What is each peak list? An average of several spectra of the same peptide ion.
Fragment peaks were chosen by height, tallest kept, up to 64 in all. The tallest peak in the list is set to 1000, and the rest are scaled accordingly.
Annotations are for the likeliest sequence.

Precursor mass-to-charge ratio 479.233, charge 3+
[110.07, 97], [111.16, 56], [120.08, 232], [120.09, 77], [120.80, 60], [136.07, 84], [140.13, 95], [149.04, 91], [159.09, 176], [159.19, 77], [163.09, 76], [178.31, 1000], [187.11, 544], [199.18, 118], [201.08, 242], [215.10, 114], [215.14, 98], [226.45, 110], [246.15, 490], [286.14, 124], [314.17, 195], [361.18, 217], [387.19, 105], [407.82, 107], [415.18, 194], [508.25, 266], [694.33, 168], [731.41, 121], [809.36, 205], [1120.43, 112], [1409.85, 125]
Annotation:
187.11,a2
246.15,y2
508.25,y4
201.08,internal AE
120.08,imm. F
361.18,y3
809.36,y6
314.17,internal AEL
415.18,b4
159.09,imm. W
694.33,y5
286.14,b3
215.10,b2
387.19,a4
Rank 1: DVAELVDWFDAR
Assignment confidence: 99%
Other possibilities: -
Mods: none; Elemental formula: C65H94N16O21; Calculated mass: 1434.6779 Da; Share of listed intensity explained: 57%; Organism: Escherichia coli; Order not fixed by the main ion series: D1-V2, L5-V6, A11-R12

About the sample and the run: Taxon: Escherichia coli. Frag. method: HCD.